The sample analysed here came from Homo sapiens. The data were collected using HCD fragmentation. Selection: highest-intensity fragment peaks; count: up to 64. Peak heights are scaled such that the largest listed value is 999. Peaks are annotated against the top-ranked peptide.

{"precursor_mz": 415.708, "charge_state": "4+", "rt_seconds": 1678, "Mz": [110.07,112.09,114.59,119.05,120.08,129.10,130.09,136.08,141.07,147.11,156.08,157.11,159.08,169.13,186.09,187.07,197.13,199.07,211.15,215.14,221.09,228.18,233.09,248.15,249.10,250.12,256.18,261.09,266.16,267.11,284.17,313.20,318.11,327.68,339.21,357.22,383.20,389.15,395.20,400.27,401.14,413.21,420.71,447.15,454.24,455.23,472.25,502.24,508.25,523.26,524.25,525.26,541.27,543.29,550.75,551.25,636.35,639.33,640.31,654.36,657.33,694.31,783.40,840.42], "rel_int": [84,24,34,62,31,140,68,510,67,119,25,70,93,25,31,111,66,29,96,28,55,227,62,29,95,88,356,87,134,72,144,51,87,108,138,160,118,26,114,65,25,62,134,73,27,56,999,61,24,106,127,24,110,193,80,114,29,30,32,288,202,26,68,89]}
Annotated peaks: 472.25 = b4 | 136.08 = imm Y | 256.18 = b2 | 654.36 = y5 | 228.18 = a2 | 657.33 = b6 | 543.29 = b5 | 357.22 = b3 | 284.17 = y2 | 129.10 = y1-H2O | 339.21 = b3-H2O | 266.16 = y2-H2O | 420.71 = y7++ | 524.25 = y4-NH3 | 147.11 = y1 | 383.20 = y6-H2O++ | 395.20 = y3-H2O | 187.07 = int(DA) | 541.27 = y4 | 327.68 = y5++ | 523.26 = y4-H2O | 249.10 = int(EH-H2O) | 159.08 = int(DA-CO) | 840.42 = y7 | 110.07 = imm H | 550.75 = y9-NH3++ | 267.11 = int(EH) | 783.40 = y6 | 130.09 = y1-NH3 | 413.21 = y3 | 502.24 = y8++ | 455.23 = b4-NH3 | 221.09 = int(YG) | 640.31 = b6-NH3 | 186.09 = int(AN) | 639.33 = b6-H2O | 636.35 = y5-H2O | 454.24 = b4-H2O | 694.31 = y12-NH3++ | 508.25 = int(LQEH) | 112.09 = imm R-NH3
Peptide: RVTDANYGELQEHK (99%)
Modified residues: none
Molecular formula: C70H110N22O25
Monoisotopic mass: 1658.8012 Da
Cleavages seen: 12 of 13
Protein match: V-set and transmembrane domain-containing protein 2A (VSTM2A, Q8TAG5)
Precursor neutral mass: 1658.803 Da
Stretches of unproven order: R1-V2